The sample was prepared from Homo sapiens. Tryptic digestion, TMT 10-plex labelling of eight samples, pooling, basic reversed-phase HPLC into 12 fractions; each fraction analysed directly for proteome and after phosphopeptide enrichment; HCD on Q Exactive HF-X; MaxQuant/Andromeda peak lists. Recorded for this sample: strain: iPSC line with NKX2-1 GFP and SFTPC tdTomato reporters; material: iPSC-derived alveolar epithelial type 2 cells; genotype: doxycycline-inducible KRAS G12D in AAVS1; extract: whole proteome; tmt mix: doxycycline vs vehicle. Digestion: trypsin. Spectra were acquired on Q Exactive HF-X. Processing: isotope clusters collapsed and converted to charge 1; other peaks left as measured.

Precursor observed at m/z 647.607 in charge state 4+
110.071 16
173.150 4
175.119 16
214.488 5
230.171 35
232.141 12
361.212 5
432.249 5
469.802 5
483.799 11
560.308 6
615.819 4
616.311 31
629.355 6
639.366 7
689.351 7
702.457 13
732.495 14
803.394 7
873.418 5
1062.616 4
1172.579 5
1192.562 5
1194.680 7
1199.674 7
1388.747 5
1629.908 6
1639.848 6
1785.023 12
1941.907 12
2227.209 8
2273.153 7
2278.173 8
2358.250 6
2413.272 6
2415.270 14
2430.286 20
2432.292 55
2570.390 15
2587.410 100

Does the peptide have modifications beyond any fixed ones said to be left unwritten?
Yes. To be listed: a TMT 6/10/11-plex tag on the N-terminus, a TMT 6/10/11-plex tag on K7 and a TMT 6/10/11-plex tag on K15.

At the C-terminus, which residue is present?
Arginine (R).

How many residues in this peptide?
Number of residues: 16.

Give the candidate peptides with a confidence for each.
(tmt)-MAQENPK(tmt)MHNSEISK(tmt)R (99%)

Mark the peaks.
175.12 (y1+), 732.50 (y4+), 1062.62 (y7+), 1199.67 (y8+), 1785.02 (y11+), 2227.21 (y15+), 361.21 (b1+), 432.25 (b2+), 560.31 (b3+), 689.35 (b4+), 803.39 (b5+), 629.36 (b7++), 1388.75 (b8+), 1639.85 (b10+), 2587.41 (prec+), 110.07 (imm(H)), 230.17 (intact tag)

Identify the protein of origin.
Transcription factor SOX-14 (SOX14, O95416), residues 26 to 41; the same sequence is also encoded elsewhere (other genes: 3).

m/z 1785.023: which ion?
mz=1785.023; ion=y11+; description=the last 11 residues (PKMHNSEISKR), charge 1+